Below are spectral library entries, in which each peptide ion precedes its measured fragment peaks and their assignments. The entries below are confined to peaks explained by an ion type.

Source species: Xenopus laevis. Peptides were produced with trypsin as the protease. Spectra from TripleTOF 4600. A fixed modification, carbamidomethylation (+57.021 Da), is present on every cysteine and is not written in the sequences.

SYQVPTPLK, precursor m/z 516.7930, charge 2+
add_peak(782.481, 41) [y7]
add_peak(765.467, 39) [y7-NH3]
add_peak(654.423, 55) [y6]
add_peak(636.399, 4) [y6-H2O]
add_peak(555.354, 100) [y5]
add_peak(537.352, 27) [y5-H2O]
add_peak(478.235, 12) [b4]
add_peak(458.304, 7) [y4]
add_peak(383.225, 9) [y7-NH3++]
add_peak(382.737, 7) [y7-H2O++]
add_peak(379.164, 28) [b3]
add_peak(357.250, 54) [y3]
add_peak(339.242, 8) [y3-H2O]
add_peak(251.100, 24) [b2]
add_peak(223.105, 80) [a2]
Match confidence: 99%